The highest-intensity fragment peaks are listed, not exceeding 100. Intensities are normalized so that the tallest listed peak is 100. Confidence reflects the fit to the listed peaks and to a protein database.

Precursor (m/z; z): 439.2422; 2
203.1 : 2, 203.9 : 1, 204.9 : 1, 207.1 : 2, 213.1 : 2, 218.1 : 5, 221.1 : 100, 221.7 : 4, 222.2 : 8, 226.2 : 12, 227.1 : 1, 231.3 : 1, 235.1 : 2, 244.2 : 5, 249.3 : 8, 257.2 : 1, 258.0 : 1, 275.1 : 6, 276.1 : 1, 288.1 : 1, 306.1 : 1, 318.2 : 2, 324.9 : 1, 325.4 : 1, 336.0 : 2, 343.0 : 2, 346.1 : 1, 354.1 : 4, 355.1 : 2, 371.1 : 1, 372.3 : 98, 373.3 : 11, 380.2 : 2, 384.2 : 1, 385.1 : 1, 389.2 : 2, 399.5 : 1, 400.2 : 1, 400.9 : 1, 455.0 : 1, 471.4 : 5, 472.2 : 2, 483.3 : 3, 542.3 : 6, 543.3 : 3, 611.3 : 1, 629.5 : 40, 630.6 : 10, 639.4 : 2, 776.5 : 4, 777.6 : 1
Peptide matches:
* TFSAVPGAK (99%)
Modifications: none | Formula: C40H64N10O12 | Theoretical neutral mass: 876.4705 Da | Error: -0.8 ppm | Explained intensity: 79% | Precursor neutral mass: 876.470 Da | Cleavage: one end was not made by the enzyme | Residues whose order the peaks leave open: A8-K9
Matched peaks: y2 218.1; a2 221.1; b2 249.3; y3 275.1; b3-H2O 318.2; y4 372.3; y4 iso1 373.3; y5 471.4; y6 542.3; y6 iso1 543.3; y7 629.5; y7 iso1 630.6; y8 776.5; y8 iso1 777.6

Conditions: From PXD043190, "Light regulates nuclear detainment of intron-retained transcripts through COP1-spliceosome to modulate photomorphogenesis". The sample comes from Arabidopsis thaliana. For digestion, trypsin was used. For these measurements the instrument was Orbitrap Fusion and fragmentation was done by HCD. The fragment scans are low resolution (about ±0.5 m/z).